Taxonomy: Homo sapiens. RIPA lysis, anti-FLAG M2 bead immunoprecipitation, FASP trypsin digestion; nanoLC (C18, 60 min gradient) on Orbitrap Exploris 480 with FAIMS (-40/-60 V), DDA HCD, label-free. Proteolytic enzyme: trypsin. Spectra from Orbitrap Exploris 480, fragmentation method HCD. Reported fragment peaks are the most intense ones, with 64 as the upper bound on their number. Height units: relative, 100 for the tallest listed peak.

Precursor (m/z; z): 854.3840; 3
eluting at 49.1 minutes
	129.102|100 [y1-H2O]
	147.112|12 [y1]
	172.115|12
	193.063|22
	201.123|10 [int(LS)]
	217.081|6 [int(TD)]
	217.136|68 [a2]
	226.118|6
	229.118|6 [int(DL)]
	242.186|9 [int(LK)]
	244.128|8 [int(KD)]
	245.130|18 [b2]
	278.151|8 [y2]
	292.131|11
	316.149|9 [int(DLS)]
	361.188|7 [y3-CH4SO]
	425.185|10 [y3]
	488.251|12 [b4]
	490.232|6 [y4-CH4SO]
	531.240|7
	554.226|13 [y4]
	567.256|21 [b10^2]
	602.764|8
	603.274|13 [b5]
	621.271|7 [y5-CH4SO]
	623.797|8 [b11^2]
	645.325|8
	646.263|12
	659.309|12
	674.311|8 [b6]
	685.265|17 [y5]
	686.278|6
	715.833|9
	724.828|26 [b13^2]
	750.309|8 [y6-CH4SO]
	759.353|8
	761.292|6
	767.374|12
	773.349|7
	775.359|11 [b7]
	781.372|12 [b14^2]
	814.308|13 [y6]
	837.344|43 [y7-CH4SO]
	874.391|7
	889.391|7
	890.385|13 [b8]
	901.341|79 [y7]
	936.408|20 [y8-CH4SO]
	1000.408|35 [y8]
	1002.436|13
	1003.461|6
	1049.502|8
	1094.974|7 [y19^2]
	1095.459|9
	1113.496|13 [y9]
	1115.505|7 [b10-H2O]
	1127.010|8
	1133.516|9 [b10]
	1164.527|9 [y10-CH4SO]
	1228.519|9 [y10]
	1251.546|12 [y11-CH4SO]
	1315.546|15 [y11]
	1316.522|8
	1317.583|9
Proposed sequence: MLKDDATDKDLSDLVSEMEM(ox)MK
How sure: probable
Other contenders: MLKDDATDKDLSDLVSEMEMM(ox)K (unlikely)
Mods: oxidation on M20; Formula: C104H177N25O41S4; Calculated monoisotopic mass: 2560.1417 Da; Bond coverage: 19 of 21; Source protein: Fibroblast growth factor receptor 3 (FGFR3, P22607); Neutral mass: 2560.130 Da; Order not fixed by the main ion series: M1-L2, K9-D10